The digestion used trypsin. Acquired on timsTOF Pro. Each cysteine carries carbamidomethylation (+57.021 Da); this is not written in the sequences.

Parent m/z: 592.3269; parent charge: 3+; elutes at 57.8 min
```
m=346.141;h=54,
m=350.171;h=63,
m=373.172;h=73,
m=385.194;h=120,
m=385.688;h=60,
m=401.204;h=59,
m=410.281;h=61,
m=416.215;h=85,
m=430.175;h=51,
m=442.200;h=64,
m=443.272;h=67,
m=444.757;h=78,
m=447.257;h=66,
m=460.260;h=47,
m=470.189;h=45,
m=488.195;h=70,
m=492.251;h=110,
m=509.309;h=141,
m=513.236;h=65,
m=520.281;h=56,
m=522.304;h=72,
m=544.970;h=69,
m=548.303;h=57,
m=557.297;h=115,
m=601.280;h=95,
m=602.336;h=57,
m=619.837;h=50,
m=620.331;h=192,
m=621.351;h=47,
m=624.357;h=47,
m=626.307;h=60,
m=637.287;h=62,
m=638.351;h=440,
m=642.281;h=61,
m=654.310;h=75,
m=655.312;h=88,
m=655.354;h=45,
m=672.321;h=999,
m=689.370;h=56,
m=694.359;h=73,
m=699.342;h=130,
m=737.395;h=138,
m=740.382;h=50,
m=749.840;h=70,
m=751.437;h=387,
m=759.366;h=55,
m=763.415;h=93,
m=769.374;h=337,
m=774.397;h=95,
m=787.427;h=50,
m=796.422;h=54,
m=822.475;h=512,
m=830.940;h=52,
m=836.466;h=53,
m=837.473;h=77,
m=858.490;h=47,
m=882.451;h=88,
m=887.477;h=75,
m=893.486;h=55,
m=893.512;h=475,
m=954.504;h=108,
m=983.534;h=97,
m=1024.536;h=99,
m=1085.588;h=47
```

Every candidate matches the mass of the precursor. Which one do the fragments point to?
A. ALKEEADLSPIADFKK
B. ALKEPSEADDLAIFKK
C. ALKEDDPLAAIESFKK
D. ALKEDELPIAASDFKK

Option C: ALKEDDPLAAIESFKK. Matched b and y ions stand at 1 for A, 0 for B, 12 for C and 2 for D.

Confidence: 0.99
Fragment assignments:
509.31: y4
638.35: y5
751.44: y6
822.48: y7
893.51: y8
447.26: y8++
557.30: b5
672.32: b6
769.37: b7
385.19: b7++
882.45: b8
1024.54: b10
654.31: b6-H2O
373.17: int KED
401.20: int AIES